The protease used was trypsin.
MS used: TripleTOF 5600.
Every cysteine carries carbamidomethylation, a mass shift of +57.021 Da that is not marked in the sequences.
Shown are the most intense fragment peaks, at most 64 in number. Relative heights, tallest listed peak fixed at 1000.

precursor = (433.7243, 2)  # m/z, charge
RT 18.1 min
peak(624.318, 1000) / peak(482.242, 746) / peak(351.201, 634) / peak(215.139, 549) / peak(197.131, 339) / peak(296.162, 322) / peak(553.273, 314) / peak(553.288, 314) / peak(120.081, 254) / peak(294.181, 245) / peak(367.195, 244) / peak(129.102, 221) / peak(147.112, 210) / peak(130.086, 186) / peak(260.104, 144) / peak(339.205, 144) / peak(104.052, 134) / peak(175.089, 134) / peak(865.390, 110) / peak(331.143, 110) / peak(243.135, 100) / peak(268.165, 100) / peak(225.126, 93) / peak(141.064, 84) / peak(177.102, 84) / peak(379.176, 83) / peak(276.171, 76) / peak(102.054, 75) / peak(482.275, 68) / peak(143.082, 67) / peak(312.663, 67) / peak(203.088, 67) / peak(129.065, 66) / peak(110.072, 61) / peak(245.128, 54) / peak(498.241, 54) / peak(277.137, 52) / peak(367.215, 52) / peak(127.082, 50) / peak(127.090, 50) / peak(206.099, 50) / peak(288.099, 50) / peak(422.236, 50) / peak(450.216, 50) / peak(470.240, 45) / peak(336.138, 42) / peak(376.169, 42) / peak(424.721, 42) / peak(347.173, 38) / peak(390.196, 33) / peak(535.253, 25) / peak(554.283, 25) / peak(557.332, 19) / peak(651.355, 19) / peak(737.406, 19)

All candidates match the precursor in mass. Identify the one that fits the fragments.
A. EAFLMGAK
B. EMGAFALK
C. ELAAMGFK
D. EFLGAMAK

C. Matched b and y ions: 2 for A, 2 for B, 9 for C and 3 for D.

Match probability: 99%
Peaks accounted for:
147.112	y1
294.181	y2
351.201	y3
482.242	y4
553.273	y5
624.318	y6
312.663	y6(2+)
737.406	y7
243.135	b2
129.102	y1-H2O
130.086	y1-NH3
276.171	y2-H2O
225.126	b2-H2O
296.162	b3-H2O
367.195	b4-H2O
498.241	b5-H2O
102.054	a1
215.139	a2
424.721	parent-H2O(2+)
143.082	AA internal
260.104	AMG internal
331.143	AAMG internal
336.138	MGF internal
104.052	imm M
120.081	imm F